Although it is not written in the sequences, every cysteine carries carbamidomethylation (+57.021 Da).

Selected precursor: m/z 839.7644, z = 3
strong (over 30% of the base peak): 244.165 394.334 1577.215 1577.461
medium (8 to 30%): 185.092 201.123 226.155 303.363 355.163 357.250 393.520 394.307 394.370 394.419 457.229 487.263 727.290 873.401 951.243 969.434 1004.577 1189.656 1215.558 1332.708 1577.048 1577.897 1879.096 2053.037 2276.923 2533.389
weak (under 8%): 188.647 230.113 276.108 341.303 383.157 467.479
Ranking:
1) QTNPSDTVGSLDLGGASTQIAFIPK, 0.90
Modifications: none; Elemental formula: C109H177N29O39; Calculated mass: 2516.2758 Da; Observed mass: 2516.271 Da; Order not shown by the fragments: Q1-T2, N3-D12, G14-A16, S17-F22, P24-K25
Annotation:
y2-H2O	226.155
b2	230.113
y2	244.165
y3	357.250
b7-NH3	727.290
b10-H2O	969.434
y9	1004.577
y12	1189.656
b12	1215.558

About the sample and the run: Taxonomy: Schistosoma mansoni. Recorded for this sample: material: esophageal fragment of adult worm; time: adult, 45 days after mouse infection. Protease for the digest: trypsin. The instrument in this experiment was Q Exactive HF.